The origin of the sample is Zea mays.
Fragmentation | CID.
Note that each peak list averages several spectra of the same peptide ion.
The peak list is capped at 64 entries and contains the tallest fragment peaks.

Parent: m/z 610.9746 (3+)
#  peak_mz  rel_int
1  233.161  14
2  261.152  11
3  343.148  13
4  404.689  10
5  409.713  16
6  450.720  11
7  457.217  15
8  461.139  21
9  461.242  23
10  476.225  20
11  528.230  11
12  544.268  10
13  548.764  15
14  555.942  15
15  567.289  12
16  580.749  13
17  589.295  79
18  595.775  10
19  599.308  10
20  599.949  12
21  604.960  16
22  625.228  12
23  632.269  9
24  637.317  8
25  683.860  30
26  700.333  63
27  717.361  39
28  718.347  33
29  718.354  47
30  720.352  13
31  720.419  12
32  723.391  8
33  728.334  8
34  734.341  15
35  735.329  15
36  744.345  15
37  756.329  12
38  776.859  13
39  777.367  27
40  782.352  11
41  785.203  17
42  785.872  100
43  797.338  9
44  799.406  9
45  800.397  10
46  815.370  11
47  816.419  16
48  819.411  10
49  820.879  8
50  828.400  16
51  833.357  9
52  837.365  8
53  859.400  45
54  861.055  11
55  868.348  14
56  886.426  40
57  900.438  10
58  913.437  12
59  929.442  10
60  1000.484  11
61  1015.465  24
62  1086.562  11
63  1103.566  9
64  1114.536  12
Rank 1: LFSENHSISVQQQSAR (confidence 0.99)
Calculated mass: 1829.9020 Da
Order not shown by the fragments: S3-H6, I8-S9, Q13-R16
Marked peaks: y4 = 461.242; y5 = 589.295; y6 = 717.361; y7 = 816.419; y10 = 1103.566; y14++ = 785.872; y15++ = 859.400; b2 = 261.152; b6 = 728.334; b7 = 815.370; b9 = 1015.465; b10 = 1114.536; y6-NH3 = 700.333; y7-NH3 = 799.406; y8-NH3 = 886.426; y10-NH3 = 1086.562; y14-H2O++ = 776.859; y14-NH3++ = 777.367; b7-H2O = 797.338; b10-H2O++ = 548.764; a2 = 233.161; precursor-H2O+++ = 604.960